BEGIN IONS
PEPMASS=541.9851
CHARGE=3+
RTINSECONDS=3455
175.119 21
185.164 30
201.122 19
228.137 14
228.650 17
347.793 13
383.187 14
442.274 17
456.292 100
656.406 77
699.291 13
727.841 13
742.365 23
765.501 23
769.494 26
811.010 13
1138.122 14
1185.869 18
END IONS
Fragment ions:
| m/z | ion |
|---|---|
| 175.119 | y1 |
| 185.164 | a2 |
| 201.122 | int LS |
| 228.650 | y4^2 |
| 456.292 | y4 |
| 656.406 | y6 |
| 742.365 | b9 |
| 769.494 | y7 |
Best match: LVDVGSGGGLLSIPLAR [0.90]
Modifications: none
Calculated monoisotopic mass: 1622.9356 Da
Error: -1.3 ppm
Share of listed intensity explained: 67%
Bonds covered: 5 of 16
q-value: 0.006
Protein: Ubiquinone biosynthesis O-methyltransferase, mitochondrial (coq-3, O18235)
Organism: Caenorhabditis elegans
Neutral mass: 1622.933 Da
Residues whose order the peaks leave open: L1-G9, S12-I13, P14-A16

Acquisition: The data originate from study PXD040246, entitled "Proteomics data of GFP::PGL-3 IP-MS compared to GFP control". The sample was obtained from Caenorhabditis elegans. Sample details: material: embryos; treatment: heat stress (26 °C); extract: GFP-Trap immunoprecipitation. Digestion: trypsin. Instrument: Orbitrap Exploris 480; fragmentation: HCD.